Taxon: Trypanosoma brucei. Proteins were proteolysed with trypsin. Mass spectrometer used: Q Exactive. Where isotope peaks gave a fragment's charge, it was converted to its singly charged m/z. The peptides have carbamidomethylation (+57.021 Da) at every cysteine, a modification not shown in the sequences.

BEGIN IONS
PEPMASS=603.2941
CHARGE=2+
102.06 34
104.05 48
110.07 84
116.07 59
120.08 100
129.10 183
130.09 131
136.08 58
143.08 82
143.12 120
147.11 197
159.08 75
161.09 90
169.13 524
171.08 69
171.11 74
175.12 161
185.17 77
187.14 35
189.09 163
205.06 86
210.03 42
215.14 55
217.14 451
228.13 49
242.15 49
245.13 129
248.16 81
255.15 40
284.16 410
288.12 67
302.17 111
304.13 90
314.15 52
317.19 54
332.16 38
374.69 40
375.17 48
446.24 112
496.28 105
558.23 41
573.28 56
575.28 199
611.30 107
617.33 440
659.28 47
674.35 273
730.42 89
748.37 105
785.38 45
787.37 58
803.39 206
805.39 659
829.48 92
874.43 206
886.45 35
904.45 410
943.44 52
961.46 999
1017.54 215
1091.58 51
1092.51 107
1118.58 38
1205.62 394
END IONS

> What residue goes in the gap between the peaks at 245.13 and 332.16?
Observed 87.03, residue mass 87.03, matched to serine (S).

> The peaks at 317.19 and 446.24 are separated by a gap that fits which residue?
The gap comes to 129.05. The residue that fits is glutamate (E), residue mass 129.04.

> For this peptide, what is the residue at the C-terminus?
R, that is, arginine.

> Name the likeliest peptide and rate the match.
LMSAEVEEAAR
ID confidence: 99%
Alternative assignments: none in contention

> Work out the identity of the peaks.
102.06 -> E immonium, 104.05 -> M immonium, 175.12 -> y1, 217.14 -> a2, 245.13 -> b2, 288.12 -> int. SAE, 314.15 -> b3-H2O, 317.19 -> y3, 332.16 -> b3, 446.24 -> y4, 575.28 -> y5, 674.35 -> y6, 785.38 -> y7-H2O, 803.39 -> y7, 874.43 -> y8, 961.46 -> y9, 1092.51 -> y10

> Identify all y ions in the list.
y1, y3, y4, y5, y6, y7, y8, y9 and y10.

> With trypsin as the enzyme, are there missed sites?
No missed sites.